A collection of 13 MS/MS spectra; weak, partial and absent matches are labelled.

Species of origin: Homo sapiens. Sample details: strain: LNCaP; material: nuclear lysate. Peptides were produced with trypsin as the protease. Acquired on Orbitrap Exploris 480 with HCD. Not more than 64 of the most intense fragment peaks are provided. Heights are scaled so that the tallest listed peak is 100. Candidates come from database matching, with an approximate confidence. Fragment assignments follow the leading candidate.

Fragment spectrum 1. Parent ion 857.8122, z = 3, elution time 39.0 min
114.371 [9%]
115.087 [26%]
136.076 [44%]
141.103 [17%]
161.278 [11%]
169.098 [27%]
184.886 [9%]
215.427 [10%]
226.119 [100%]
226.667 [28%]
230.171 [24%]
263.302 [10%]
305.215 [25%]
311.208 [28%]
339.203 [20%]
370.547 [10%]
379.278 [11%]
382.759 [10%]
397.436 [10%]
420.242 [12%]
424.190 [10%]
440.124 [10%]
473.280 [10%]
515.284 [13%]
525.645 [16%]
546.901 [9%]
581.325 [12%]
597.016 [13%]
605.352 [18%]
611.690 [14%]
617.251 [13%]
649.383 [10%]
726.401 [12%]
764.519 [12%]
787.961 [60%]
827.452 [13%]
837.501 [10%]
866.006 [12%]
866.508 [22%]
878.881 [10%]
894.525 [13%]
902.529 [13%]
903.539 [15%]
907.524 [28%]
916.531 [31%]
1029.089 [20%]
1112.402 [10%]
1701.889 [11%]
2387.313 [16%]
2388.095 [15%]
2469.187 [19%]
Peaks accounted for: 515.284 y6, 420.242 b1 +[+304.2071]-D, 787.961 b9^2+, 837.501 b10^2+ +V, 866.006 b11^2+ +G, 916.531 b12^2+ +T, 1029.089 b14^2+ +PQ, 1701.889 y18-H2O, 907.524 b12-H2O^2+, 226.119 internal PAG, 339.203 internal PAGL, 305.215 cleaved tag, 866.508 b11^2+ isotope
Hits:
* [+304.2071]-DK[+304.2071]RPLSGPDVGTPQPAGLAS - highly likely
Calculated monoisotopic mass: 2570.4313 Da
Precursor mass error: -6.4 ppm
Observed mass: 2570.415 Da
Termini: one end was not made by the enzyme

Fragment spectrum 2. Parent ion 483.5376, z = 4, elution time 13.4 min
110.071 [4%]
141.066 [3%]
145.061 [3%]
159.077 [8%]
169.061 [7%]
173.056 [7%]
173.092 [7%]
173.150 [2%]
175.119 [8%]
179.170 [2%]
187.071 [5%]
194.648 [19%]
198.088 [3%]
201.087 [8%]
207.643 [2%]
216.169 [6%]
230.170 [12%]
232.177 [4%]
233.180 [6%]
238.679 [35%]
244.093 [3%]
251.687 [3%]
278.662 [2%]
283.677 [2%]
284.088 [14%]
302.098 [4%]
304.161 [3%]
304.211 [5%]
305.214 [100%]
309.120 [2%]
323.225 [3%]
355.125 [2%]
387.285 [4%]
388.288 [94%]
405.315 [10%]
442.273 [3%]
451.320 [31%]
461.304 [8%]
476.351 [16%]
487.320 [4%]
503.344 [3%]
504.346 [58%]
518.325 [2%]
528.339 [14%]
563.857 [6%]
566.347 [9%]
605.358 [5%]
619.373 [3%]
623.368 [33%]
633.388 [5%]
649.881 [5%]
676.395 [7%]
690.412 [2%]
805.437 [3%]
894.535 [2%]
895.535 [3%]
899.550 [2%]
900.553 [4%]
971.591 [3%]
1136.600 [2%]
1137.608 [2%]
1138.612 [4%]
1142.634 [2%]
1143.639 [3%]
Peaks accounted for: 451.320 y1 +K[+304.2071], 566.347 y2 +D, 283.677 y2^2+, 623.368 y3 +G, 528.339 y4^2+ +K[+304.2071], 563.857 y5^2+ +A, 649.881 y7^2+ +GD, 504.346 b2 +K[+304.2071]A, 633.388 b3 +E, 690.412 b4 +G, 805.437 b5 +D, 605.358 y3-H2O, 487.320 b2-NH3, 405.315 a1, 476.351 a2, 244.093 internal GDA, 284.088 internal EGD-H2O, 302.098 internal EGD, 619.373 internal DAK[+304.2071], 676.395 internal GDAK[+304.2071], 305.214 cleaved tag
Hits:
* K[+304.2071]AEGDAK[+304.2071]GDK[+304.2071] - almost certain
Calculated monoisotopic mass: 1930.1305 Da
Precursor mass error: -4.8 ppm
Observed mass: 1930.121 Da

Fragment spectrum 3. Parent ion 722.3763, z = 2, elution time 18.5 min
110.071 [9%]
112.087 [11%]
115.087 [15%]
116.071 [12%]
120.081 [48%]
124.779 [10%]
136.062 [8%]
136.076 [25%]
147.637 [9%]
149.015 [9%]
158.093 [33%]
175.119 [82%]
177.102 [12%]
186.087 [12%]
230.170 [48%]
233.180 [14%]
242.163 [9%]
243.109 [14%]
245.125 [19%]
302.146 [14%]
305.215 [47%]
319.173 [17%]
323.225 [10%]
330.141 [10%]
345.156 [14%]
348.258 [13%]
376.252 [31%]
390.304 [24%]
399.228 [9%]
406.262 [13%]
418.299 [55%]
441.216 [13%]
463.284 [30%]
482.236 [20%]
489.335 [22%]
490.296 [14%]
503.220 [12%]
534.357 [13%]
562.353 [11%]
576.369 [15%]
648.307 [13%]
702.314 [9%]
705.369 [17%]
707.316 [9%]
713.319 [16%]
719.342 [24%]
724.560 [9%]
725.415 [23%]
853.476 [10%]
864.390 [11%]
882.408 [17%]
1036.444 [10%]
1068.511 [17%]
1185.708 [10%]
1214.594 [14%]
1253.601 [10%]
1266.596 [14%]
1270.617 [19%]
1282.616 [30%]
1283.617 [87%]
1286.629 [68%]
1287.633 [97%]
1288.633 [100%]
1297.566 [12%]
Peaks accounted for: 175.119 y1 +R, 319.173 y3 +GS, 648.307 y8, 719.342 y9 +A, 882.408 y10 +Y, 1068.511 y12 +SV, 376.252 b1 +[+304.2071]-A, 463.284 b2 +S, 562.353 b3 +V, 725.415 b4 +Y, 853.476 b6 +AG, 158.093 y1-NH3, 245.125 y2-NH3, 302.146 y3-NH3, 503.220 y6-NH3, 702.314 y9-NH3, 864.390 y10-H2O, 482.236 y11-H2O^2+, 348.258 a1, 534.357 a3, 186.087 internal GAG, 243.109 internal GAGG, 112.087 Imm-R-NH3, 136.076 Imm-Y, 305.215 cleaved tag
Hits:
* [+304.2071]-ASVYAGAGGSGSR - almost certain
Calculated monoisotopic mass: 1442.7438 Da
Precursor mass error: -4.0 ppm
Observed mass: 1442.738 Da
Termini: one end was not made by the enzyme

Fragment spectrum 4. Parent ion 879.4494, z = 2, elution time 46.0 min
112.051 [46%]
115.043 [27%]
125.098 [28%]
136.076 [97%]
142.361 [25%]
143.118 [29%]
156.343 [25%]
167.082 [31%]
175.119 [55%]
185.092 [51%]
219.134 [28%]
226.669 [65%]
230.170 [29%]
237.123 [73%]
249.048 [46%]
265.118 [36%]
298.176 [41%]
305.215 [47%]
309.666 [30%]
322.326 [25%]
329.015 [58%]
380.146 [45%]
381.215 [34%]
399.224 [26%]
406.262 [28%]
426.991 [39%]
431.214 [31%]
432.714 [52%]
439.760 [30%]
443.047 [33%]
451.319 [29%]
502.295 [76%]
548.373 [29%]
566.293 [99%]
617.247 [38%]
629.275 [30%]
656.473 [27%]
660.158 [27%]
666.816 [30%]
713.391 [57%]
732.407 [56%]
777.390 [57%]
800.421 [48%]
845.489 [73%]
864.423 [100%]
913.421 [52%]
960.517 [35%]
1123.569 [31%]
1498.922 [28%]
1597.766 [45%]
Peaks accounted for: 175.119 y1 +R, 732.407 y6, 845.489 y7 +I, 960.517 y8 +D, 406.262 b1 +[+304.2071]-T, 913.421 b6, 1123.569 b8 +IP, 136.076 Imm-Y, 305.215 cleaved tag
Hits:
* [+304.2071]-TYGGDDIPLSPYR - almost certain
Calculated monoisotopic mass: 1756.8957 Da
Precursor mass error: -6.5 ppm
Observed mass: 1756.884 Da
Termini: one end was not made by the enzyme

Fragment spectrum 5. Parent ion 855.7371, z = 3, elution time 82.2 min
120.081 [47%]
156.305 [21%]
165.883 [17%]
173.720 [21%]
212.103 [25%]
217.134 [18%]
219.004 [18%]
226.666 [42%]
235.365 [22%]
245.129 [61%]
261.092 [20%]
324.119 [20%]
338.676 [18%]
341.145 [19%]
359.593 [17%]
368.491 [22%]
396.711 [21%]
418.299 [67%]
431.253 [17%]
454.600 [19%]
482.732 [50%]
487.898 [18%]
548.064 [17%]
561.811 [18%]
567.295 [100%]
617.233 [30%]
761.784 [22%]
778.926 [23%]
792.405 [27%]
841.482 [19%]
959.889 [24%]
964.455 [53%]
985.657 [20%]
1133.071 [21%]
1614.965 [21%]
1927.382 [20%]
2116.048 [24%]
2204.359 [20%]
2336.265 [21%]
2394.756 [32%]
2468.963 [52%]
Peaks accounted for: 418.299 b1 +[+304.2071]-I, 567.295 b2 +C[+45.9877], 792.405 b4 +PQ, 964.455 b6 +DG, 341.145 internal PQD, 120.081 Imm-F
Hits:
* [+304.2071]-IC[+45.9877]PQDGMEAIPNPFIQQQDA - about even
Observed mass: 2564.189 Da

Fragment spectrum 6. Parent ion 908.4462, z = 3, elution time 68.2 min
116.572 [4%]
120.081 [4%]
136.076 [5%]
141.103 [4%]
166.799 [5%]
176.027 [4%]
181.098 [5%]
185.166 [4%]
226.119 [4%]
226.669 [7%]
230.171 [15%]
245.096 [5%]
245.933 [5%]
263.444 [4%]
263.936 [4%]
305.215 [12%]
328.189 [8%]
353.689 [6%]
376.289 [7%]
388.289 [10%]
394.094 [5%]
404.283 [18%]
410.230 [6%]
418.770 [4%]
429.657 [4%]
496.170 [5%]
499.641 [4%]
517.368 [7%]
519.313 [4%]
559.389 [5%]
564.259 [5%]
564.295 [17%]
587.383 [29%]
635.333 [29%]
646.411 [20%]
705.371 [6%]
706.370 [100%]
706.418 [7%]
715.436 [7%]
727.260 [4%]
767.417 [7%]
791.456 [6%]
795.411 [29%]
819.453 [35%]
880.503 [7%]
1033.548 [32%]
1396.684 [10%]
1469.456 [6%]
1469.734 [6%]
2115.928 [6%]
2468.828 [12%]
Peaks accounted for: 564.295 b3 +[+304.2071]-SGD, 635.333 b4 +A, 706.370 b5 +A, 819.453 b6 +I, 1033.548 b8 +VD, 791.456 a6, 328.189 internal IVD, 587.383 internal PGK[+304.2071], 120.081 Imm-F, 305.215 cleaved tag
Hits:
* [+304.2071]-SGDAAIVDM[+15.9949]VPGK[+304.2071]PMC[+45.9877]VESF - about even
* [+304.2071]-SGDAAIVDMVPGK[+304.2071]PM[+15.9949]C[+45.9877]VESF - less likely
Same sequence; the site is what is uncertain.
Observed mass: 2722.317 Da

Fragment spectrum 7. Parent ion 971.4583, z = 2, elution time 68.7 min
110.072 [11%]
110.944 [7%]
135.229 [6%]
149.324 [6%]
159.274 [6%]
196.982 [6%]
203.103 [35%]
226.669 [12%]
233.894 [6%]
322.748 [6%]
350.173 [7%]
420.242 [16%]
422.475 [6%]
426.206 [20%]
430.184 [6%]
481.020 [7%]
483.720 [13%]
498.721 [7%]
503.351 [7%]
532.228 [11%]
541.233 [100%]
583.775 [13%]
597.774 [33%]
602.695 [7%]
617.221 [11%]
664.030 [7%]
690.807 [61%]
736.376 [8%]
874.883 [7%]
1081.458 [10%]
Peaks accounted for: 203.103 y2 +PS, 350.173 y3 +F, 736.376 b3 +[+304.2071]-MYH, 1081.458 b6 +DDD, 597.774 b7^2+ +L, 690.807 b9^2+ +AD, 110.072 Imm-H
Hits:
* [+304.2071]-MYHDDDLADLVFPS - highly likely
Calculated monoisotopic mass: 1940.9151 Da
Precursor mass error: -6.7 ppm
Observed mass: 1940.902 Da
Termini: one end was not made by the enzyme

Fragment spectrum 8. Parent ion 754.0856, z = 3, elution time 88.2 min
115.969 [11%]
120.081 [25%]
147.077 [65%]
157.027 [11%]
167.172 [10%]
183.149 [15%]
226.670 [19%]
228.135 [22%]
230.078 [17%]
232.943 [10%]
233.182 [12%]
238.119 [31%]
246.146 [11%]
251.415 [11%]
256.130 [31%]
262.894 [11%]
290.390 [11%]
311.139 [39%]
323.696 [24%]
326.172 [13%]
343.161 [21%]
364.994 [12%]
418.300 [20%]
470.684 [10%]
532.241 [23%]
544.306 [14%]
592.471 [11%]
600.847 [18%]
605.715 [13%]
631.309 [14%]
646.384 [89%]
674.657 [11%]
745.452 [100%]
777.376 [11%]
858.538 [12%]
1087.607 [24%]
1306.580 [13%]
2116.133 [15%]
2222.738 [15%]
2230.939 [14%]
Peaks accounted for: 147.077 y1 +Q, 246.146 y2 +V, 777.376 y7, 418.300 b1 +[+304.2071]-I, 646.384 b3 +NN, 745.452 b4 +V, 858.538 b5 +I, 1087.607 b7 +DN, 228.135 y2-H2O, 230.078 internal DN, 238.119 internal PGT-H2O, 256.130 internal PGT, 343.161 internal IDN, 532.241 internal PGTFE, 631.309 internal PGTFEV, 120.081 Imm-F
Hits:
* [+304.2071]-INNVIDNLIVAPGTFEVQ - highly likely
Calculated monoisotopic mass: 2259.2435 Da
Precursor mass error: -3.8 ppm
Observed mass: 2259.235 Da
Termini: one end was not made by the enzyme

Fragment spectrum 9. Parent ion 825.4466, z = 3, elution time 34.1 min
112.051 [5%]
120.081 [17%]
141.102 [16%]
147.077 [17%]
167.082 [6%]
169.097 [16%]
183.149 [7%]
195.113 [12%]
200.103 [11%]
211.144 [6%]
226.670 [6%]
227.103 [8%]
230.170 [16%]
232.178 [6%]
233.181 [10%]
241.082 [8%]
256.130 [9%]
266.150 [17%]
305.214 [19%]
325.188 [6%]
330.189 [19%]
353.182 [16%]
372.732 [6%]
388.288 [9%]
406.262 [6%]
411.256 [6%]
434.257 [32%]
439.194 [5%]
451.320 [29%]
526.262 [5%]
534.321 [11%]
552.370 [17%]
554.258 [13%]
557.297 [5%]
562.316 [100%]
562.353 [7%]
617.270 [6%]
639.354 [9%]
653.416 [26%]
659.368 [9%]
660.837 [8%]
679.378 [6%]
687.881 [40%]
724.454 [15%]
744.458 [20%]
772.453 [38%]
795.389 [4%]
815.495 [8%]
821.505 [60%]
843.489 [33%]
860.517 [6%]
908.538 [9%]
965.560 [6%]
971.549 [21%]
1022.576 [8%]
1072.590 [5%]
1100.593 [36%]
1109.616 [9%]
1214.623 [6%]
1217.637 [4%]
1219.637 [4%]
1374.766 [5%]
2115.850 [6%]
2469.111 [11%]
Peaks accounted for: 451.320 y1 +K[+304.2071], 552.370 y2 +T, 653.416 y3 +T, 724.454 y4 +A, 821.505 y5 +P, 411.256 y5^2+, 908.538 y6 +S, 965.560 y7 +G, 1022.576 y8 +G, 1109.616 y9 +S, 639.354 y11^2+ +PA, 1374.766 y12 +P, 687.881 y12^2+, 434.257 b1 +[+304.2071]-E, 562.316 b2 +Q, 659.368 b3 +P, 772.453 b4 +L, 843.489 b5 +A, 971.549 b6 +Q, 1100.593 b7 +E, 406.262 a1, 534.321 a2, 744.458 a4, 815.495 a5, 1072.590 a7, 141.102 internal PA-CO, 169.097 internal PA, 183.149 internal PL-CO, 195.113 internal PP, 200.103 internal AQ, 211.144 internal PL, 227.103 internal EP, 256.130 internal PAS, 266.150 internal PPA, 353.182 internal PPAS, 305.214 cleaved tag
Hits:
* [+304.2071]-EQPLAQEPPASGGSPATTK[+304.2071] - almost certain
Calculated monoisotopic mass: 2473.3310 Da
Precursor mass error: -5.2 ppm
Observed mass: 2473.318 Da
Termini: one end was not made by the enzyme

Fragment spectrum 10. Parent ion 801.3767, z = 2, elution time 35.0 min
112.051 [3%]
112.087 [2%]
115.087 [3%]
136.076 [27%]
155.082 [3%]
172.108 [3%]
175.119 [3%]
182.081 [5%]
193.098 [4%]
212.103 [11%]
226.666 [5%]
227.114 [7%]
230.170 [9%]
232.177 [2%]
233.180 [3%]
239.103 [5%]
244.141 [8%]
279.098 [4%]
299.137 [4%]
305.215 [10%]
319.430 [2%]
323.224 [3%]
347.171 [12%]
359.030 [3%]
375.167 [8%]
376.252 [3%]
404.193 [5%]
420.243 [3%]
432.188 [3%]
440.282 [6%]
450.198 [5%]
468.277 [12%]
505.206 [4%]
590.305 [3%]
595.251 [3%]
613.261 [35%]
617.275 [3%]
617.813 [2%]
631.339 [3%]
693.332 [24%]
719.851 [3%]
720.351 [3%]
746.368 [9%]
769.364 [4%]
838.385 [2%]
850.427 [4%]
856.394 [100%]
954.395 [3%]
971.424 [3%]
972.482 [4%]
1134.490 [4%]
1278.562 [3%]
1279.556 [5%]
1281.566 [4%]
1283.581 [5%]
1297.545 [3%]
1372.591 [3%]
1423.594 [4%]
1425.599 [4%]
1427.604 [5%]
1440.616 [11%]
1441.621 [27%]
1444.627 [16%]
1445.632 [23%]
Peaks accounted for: 182.081 y1 +Y, 239.103 y2 +G, 613.261 y6, 769.364 y7 +R, 856.394 y8 +S, 971.424 y9 +D, 1134.490 y10 +Y, 468.277 b1 +[+304.2071]-Y, 631.339 b2 +Y, 746.368 b3 +D, 838.385 y8-H2O, 954.395 y9-NH3, 972.482 b5-NH3, 440.282 a1, 155.082 internal PG, 212.103 internal PGG, 244.141 internal SR, 279.098 internal YD, 375.167 internal PGGY, 432.188 internal PGGYG, 112.087 Imm-R-NH3, 136.076 Imm-Y, 305.215 cleaved tag
Hits:
* [+304.2071]-YYDSRPGGYGY - almost certain
Calculated monoisotopic mass: 1600.7483 Da
Precursor mass error: -5.9 ppm
Observed mass: 1600.739 Da
Termini: one end was not made by the enzyme

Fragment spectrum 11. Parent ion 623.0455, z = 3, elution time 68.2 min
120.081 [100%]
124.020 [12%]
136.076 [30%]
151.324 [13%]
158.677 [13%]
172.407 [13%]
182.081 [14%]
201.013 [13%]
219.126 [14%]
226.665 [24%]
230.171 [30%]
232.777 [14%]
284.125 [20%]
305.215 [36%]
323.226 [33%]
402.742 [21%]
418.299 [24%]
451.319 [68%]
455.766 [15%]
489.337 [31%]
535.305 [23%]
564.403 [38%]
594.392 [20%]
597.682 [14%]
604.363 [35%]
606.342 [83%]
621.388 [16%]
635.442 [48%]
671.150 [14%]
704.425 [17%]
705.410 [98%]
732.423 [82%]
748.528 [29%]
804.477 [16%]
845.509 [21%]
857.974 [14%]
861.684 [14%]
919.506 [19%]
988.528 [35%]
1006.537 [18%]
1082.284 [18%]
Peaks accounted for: 451.319 y1 +K[+304.2071], 564.403 y2 +I, 635.442 y3 +A, 748.528 y4 +L, 535.305 b2 +[+304.2071]-TE, 606.342 b3 +A, 705.410 b4 +V, 804.477 b5 +V, 919.506 b6 +D, 1006.537 b7 +S, 988.528 b7-H2O, 305.215 cleaved tag
Hits:
* [+304.2071]-TEAVVDSILAIK[+304.2071] - almost certain
Calculated monoisotopic mass: 1866.1323 Da
Precursor mass error: -9.4 ppm
Observed mass: 1866.115 Da
Termini: one end was not made by the enzyme

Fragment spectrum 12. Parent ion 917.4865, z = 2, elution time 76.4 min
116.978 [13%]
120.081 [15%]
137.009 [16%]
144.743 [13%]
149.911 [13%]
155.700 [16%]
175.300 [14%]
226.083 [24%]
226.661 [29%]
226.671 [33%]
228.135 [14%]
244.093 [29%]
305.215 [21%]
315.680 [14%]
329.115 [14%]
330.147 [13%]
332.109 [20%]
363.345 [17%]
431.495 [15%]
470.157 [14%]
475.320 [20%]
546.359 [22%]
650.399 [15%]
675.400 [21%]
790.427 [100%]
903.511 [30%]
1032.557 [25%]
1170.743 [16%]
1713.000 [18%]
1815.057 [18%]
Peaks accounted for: 475.320 b2 +[+304.2071]-GL, 546.359 b3 +A, 675.400 b4 +E, 790.427 b5 +D, 903.511 b6 +I, 1032.557 b7 +E, 305.215 cleaved tag
Hits:
* [+304.2071]-GLAEDIENEVVQIT - highly likely
Calculated monoisotopic mass: 1832.9692 Da
Precursor mass error: -5.9 ppm
Observed mass: 1832.958 Da
Termini: one end was not made by the enzyme

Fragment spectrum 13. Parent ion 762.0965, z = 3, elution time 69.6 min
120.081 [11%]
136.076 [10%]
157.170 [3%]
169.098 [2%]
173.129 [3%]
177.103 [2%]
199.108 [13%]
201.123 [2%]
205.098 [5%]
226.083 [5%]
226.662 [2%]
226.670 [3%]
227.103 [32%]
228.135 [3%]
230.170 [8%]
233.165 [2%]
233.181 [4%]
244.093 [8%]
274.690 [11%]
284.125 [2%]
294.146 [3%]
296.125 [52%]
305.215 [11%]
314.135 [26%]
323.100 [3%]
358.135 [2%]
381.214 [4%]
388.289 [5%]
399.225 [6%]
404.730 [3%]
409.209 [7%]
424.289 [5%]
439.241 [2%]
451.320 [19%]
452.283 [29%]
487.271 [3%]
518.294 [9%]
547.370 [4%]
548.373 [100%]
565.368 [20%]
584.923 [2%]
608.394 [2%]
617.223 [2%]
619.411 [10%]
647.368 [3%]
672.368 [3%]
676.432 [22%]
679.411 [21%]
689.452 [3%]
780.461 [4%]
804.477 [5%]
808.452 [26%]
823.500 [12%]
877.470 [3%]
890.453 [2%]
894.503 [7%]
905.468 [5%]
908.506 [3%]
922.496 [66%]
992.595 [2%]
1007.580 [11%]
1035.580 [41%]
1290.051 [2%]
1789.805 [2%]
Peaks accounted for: 451.320 y1 +K[+304.2071], 548.373 y2 +P, 274.690 y2^2+, 619.411 y3 +A, 676.432 y4 +G, 823.500 y5 +F, 452.283 b1 +[+304.2071]-F, 565.368 b2 +L, 679.411 b3 +N, 808.452 b4 +E, 922.496 b5 +N, 1035.580 b6 +L, 905.468 b5-NH3, 424.289 a1, 780.461 a4, 894.503 a5, 1007.580 a6, 169.098 internal AP, 173.129 internal SI-CO, 177.103 internal FG-CO, 199.108 internal PE-CO, 201.123 internal SI, 205.098 internal FG, 226.083 internal NE-H2O, 227.103 internal PE, 228.135 internal LN, 244.093 internal NE, 296.125 internal PES-H2O, 314.135 internal PES, 358.135 internal NEN, 120.081 Imm-F, 305.215 cleaved tag
Hits:
* [+304.2071]-FLNENLPESIFGAPK[+304.2071] - almost certain
Calculated monoisotopic mass: 2283.2760 Da
Precursor mass error: -3.6 ppm
Observed mass: 2283.268 Da
Termini: one end was not made by the enzyme